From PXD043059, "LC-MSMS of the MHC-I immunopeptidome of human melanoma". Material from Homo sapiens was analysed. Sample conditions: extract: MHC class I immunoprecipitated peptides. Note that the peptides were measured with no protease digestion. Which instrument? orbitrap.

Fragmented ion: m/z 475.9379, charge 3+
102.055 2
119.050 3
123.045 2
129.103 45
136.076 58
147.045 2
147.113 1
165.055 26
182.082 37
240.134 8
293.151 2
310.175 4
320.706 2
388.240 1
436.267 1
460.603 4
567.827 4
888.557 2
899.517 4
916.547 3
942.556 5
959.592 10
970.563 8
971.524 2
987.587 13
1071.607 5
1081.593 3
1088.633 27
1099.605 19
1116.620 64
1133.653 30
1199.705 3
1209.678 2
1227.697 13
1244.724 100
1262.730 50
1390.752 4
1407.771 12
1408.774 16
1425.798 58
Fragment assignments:
182.082: y1 +Y
310.175: y2 +K
320.706: b5^2
916.547: b7 +YL
987.587: b8 +A
1116.620: b9 +E
1244.724: b10 +K
293.151: y2-NH3
240.134: b2-NH3
899.517: b7-NH3
970.563: b8-NH3
1099.605: b9-NH3
1227.697: b10-NH3
888.557: a7
959.592: a8
1088.633: a9
1425.798: p
102.055: immonium E
136.076: immonium Y
Rank 1: KQRARYLAEKY - 99%
Modifications: none
Elemental formula: C64H104N20O17
Monoisotopic mass: 1424.7888 Da
Explained intensity: 66%
Backbone bonds with an ion: 5 of 10
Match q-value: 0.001
Species: Homo sapiens
Precursor neutral mass: 1424.792 Da